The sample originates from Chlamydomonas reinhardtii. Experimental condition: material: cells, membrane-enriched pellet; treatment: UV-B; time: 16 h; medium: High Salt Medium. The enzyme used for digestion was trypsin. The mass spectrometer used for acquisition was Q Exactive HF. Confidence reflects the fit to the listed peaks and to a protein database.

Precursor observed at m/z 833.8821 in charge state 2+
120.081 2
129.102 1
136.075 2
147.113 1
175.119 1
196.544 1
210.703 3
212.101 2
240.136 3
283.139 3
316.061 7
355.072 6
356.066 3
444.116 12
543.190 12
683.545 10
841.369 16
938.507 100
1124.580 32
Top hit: C(pyrocam)GDQVADPTAAFYLR [40%]; alternatively something else [60%]
Observed mass: 1665.750 Da
Fragment annotation: 120.081 -> F immonium, 136.075 -> Y immonium, 175.119 -> y1+, 316.061 -> b3+, 444.116 -> b4+, 543.190 -> b5+, 938.507 -> y8+, 1124.580 -> y10+